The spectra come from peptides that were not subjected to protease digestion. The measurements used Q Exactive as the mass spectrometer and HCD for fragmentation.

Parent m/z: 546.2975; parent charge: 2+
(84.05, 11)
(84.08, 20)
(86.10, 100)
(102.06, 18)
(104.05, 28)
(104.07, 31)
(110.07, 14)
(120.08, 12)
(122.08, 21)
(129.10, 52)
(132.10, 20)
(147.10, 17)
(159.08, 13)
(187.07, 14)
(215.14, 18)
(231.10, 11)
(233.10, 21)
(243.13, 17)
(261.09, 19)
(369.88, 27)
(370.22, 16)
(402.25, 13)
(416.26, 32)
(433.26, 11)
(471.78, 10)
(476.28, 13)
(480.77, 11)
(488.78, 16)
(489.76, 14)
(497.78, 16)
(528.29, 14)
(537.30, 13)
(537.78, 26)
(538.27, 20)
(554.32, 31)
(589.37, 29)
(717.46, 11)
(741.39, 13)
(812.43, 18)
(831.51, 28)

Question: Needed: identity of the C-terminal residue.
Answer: Leucine or isoleucine (L/I).

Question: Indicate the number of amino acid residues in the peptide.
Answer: It has 9 residues.

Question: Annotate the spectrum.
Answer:
y1	132.10
y4	476.28
y5	589.37
y6	717.46
y7	831.51
y7^2	416.26
y8^2	480.77
b2	261.09
y2-18	215.14
y8-18^2	471.78
a2	233.10
precursor-18^2	537.30
precursor-17^2	537.78
imm E-18	84.05
imm K-17	84.08
imm L/I	86.10
imm E	102.06
imm M	104.05

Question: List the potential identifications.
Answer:
  MENKIRSTL (0.99)

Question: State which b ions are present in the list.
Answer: b2.

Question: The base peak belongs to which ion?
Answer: Assignment for m/z 86.10: imm L/I, i.e. the immonium ion of leucine or isoleucine.

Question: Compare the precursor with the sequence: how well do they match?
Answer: The error is 0.0 ppm relative to the theoretical m/z of 546.2975.

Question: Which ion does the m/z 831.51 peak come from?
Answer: It is y7 at m/z 831.51: the last 7 residues (NKIRSTL), charge 1+.